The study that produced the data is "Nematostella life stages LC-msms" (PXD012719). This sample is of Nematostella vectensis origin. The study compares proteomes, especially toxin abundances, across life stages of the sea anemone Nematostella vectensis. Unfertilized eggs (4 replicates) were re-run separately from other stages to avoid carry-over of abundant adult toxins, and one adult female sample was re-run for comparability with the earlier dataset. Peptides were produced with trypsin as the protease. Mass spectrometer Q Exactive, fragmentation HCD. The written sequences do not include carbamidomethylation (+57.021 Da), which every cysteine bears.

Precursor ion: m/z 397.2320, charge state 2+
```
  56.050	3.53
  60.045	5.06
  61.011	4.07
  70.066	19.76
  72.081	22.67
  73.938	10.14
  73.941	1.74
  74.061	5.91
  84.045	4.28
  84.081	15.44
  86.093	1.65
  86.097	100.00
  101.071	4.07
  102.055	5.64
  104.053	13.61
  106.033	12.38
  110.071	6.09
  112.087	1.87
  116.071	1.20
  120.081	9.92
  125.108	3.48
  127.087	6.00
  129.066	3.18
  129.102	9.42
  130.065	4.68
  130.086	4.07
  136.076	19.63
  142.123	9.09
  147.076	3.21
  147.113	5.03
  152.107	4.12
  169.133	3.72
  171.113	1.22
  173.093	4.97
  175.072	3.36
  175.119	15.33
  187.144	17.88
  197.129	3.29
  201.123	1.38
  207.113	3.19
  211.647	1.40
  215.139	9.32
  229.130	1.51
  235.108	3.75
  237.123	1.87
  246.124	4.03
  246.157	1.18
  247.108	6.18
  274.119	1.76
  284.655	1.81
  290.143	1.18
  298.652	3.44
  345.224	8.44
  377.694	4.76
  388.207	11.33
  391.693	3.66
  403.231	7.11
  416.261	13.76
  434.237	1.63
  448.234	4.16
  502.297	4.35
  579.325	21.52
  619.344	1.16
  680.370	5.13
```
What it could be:
1. LTYAVAR - 99%
Modified residues: none
Chemical formula: C36H60N10O10
Calculated monoisotopic mass: 792.4494 Da
Error: +0.1 ppm
Explained intensity: 51%
Bond coverage: 6 of 6
Protein: SCP domain-containing protein (NEMVEDRAFT_v1g233975, A7RH92)
Position in protein: 331-337
Species: Nematostella vectensis
Residues the ladder does not order: none
Ion assignments:
```
  56.050	3.53 (n/a)
  60.045	5.06 (n/a)
  61.011	4.07 (n/a)
  70.066	19.76 (n/a)
  72.081	22.67 (immonium V)
  73.938	10.14 (n/a)
  73.941	1.74 (n/a)
  74.061	5.91 (immonium T)
  84.045	4.28 (n/a)
  84.081	15.44 (n/a)
  86.093	1.65 (n/a)
  86.097	100.00 (immonium L/I)
  101.071	4.07 (n/a)
  102.055	5.64 (n/a)
  104.053	13.61 (n/a)
  106.033	12.38 (n/a)
  110.071	6.09 (n/a)
  112.087	1.87 (immonium R-17)
  116.071	1.20 (n/a)
  120.081	9.92 (n/a)
  125.108	3.48 (n/a)
  127.087	6.00 (n/a)
  129.066	3.18 (n/a)
  129.102	9.42 (n/a)
  130.065	4.68 (n/a)
  130.086	4.07 (n/a)
  136.076	19.63 (immonium Y)
  142.123	9.09 (n/a)
  147.076	3.21 (n/a)
  147.113	5.03 (n/a)
  152.107	4.12 (n/a)
  169.133	3.72 (n/a)
  171.113	1.22 (internal-AV)
  173.093	4.97 (n/a)
  175.072	3.36 (n/a)
  175.119	15.33 (y(1))
  187.144	17.88 (a(2))
  197.129	3.29 (b(2)-18)
  201.123	1.38 (n/a)
  207.113	3.19 (internal-YA-28)
  211.647	1.40 (n/a)
  215.139	9.32 (b(2))
  229.130	1.51 (y(2)-17)
  235.108	3.75 (internal-YA)
  237.123	1.87 (n/a)
  246.124	4.03 (n/a)
  246.157	1.18 (y(2))
  247.108	6.18 (n/a)
  274.119	1.76 (n/a)
  284.655	1.81 (n/a)
  290.143	1.18 (n/a)
  298.652	3.44 (n/a)
  345.224	8.44 (y(3))
  377.694	4.76 (n/a)
  388.207	11.33 (n/a)
  391.693	3.66 (n/a)
  403.231	7.11 (n/a)
  416.261	13.76 (y(4))
  434.237	1.63 (n/a)
  448.234	4.16 (n/a)
  502.297	4.35 (n/a)
  579.325	21.52 (y(5))
  619.344	1.16 (b(6))
  680.370	5.13 (y(6))
```